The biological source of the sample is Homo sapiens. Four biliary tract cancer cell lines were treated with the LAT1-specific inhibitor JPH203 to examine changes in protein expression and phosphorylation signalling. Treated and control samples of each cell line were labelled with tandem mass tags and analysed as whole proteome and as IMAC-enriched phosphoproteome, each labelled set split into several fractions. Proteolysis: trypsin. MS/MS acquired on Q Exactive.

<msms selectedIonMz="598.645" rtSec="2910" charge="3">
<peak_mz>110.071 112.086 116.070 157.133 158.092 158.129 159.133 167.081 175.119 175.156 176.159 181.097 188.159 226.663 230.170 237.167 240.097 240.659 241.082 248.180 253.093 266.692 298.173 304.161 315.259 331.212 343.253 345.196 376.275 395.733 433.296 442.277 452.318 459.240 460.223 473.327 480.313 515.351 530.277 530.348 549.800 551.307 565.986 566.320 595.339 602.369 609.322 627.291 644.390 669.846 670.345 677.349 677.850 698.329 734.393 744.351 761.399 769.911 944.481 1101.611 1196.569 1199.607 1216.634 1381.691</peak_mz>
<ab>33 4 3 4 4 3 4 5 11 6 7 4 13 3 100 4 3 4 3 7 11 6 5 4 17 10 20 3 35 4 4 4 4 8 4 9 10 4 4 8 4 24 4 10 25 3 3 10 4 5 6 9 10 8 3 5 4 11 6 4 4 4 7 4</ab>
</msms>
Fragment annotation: imm(H) = 110.071, imm(R-NH3) = 112.086, cleaved tag = 230.170, b2++ = 240.659, int HD = 253.093, y2++ = 266.692, b3++ = 298.173, a1+ = 315.259, y3++ = 331.212, b1+ = 343.253, y1+ = 376.275, y4++ = 395.733, a2+ = 452.318, b2+ = 480.313, y2-NH3+ = 515.351, y7-H3PO4++ = 551.307, p-H3PO4+++ = 565.986, b3+ = 595.339, y3-NH3+ = 644.390, y9-H3PO4++ = 677.349, y9-H3PO4++ isotope = 677.850, y7-H3PO4+ = 1101.611, y8-H3PO4+ = 1216.634
Top candidate: (tmt)-IHDIS(ph)EEERK(tmt), 99%
Elemental formula: C68[13C]8H127N18[15N]2O27P | Bond coverage: 7 of 9 | Protein: PR domain zinc finger protein 10 (PRDM10, Q9NQV6) | Precursor neutral mass: 1792.913 Da